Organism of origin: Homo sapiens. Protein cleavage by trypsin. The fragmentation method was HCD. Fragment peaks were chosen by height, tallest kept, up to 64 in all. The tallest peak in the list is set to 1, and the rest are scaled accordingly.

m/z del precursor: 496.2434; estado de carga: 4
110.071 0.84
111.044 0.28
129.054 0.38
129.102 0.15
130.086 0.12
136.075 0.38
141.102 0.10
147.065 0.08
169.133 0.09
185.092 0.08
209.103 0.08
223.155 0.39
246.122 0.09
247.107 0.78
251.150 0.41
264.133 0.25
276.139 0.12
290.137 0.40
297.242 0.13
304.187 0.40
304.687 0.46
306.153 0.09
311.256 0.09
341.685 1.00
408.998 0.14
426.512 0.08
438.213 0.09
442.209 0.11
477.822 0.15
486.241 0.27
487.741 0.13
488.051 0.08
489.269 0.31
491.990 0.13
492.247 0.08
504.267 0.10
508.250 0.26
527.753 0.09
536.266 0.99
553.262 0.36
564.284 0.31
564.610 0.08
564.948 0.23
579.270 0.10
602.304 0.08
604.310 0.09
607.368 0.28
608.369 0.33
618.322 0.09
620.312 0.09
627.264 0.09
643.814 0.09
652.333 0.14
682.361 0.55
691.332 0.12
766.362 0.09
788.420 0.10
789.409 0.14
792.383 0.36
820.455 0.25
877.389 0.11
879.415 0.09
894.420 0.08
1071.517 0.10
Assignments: 553.26 (y5), 652.33 (y6), 487.74 (y9^2+), 1071.52 (y10), 536.27 (y10^2+), 643.81 (y12^2+), 508.25 (y14^3+), 564.28 (y16^3+), 129.10 (y1-H2O), 130.09 (y1-NH3), 489.27 (y5-CH4SO), 504.27 (y10-CH4SO^2+), 527.75 (y10-NH3^2+), 442.21 (b4-H2O), 579.27 (b5-H2O), 290.14 (b5-H2O^2+), 766.36 (b7-NH3), 894.42 (b8-NH3), 264.13 (a2), 491.99 (precursor-NH3^4+), 306.15 (PAH internal), 620.31 (PAHVSQ internal), 110.07 (imm H), 136.08 (imm Y)
Hits:
  QYPAHVSQPANHVTSM(ox)AK	90%
Calculated monoisotopic mass: 1980.9476 Da
Error: -1.6 ppm
Intensity explained: 39%
From protein: Zinc finger protein 280A (ZNF280A, P59817)
Residues: 81-98
Protein's organism: Homo sapiens
Neutral mass: 1980.944 Da
Order not shown by the fragments: Q1-Y2, P3-A4, H5-V6, S7-Q8, A10-H12, T14-K18